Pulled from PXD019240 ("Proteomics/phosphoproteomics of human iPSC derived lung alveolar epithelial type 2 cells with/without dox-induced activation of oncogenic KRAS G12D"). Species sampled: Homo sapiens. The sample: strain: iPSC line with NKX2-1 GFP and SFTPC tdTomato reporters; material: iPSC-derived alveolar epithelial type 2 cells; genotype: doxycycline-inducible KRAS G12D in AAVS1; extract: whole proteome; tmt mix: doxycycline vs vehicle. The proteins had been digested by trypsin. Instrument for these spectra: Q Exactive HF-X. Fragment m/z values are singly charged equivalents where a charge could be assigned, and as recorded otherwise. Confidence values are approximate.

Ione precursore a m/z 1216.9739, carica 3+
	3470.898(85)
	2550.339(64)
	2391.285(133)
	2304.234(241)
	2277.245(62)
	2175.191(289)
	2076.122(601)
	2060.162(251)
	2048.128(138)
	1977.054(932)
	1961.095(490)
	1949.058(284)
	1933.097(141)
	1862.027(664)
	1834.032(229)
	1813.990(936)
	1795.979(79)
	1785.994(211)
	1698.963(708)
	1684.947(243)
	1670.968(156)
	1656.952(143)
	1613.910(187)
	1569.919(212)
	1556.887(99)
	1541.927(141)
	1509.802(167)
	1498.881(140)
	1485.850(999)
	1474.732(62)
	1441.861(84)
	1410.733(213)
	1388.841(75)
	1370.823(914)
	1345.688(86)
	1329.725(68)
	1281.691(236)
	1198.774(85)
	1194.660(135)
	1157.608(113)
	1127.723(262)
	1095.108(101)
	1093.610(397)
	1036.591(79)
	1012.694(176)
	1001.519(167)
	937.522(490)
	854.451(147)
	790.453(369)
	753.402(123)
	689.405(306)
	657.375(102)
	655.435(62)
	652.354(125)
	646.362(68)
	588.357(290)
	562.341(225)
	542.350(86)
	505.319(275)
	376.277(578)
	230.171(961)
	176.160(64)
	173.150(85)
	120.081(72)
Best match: DPSK(tmt)IK(tmt)WGDAGAEYVVESTGVFTTM(ox)EK(tmt) - near certain, 99%
Monoisotopic mass: 3647.9002 Da; Precursor mass error: -0.1 ppm; Intensity explained: 75%; Organism: Homo sapiens; Order not shown by the fragments: D1-K4, I5-K6, W7-G8, G20-V21
Peaks accounted for: {"120.081": "immonium F", "230.171": "cleaved tag", "376.277": "y1", "505.319": "y2", "542.350": "PSK(tmt) internal", "588.357": "y3-CH4SO", "652.354": "y3", "655.435": "PSK(tmt)I internal", "657.375": "b4", "689.405": "y4-CH4SO", "753.402": "y4", "790.453": "y5-CH4SO", "854.451": "y5", "937.522": "y6-CH4SO", "1001.519": "y6", "1012.694": "PSK(tmt)IK(tmt) internal", "1036.591": "y7-CH4SO", "1093.610": "y8-CH4SO", "1127.723": "b6", "1157.608": "y8", "1194.660": "y9-CH4SO", "1198.774": "PSK(tmt)IK(tmt)W internal", "1281.691": "y10-CH4SO", "1345.688": "y10", "1370.823": "b8", "1410.733": "y11-CH4SO", "1474.732": "y11", "1485.850": "b9", "1509.802": "y12-CH4SO", "1556.887": "b10", "1613.910": "b11", "1656.952": "a12", "1684.947": "b12", "1785.994": "a13", "1795.979": "b13-H2O", "1813.990": "b13", "1949.058": "a14", "1977.054": "b14", "2048.128": "a15", "2076.122": "b15", "2175.191": "b16", "2304.234": "b17", "2391.285": "b18"}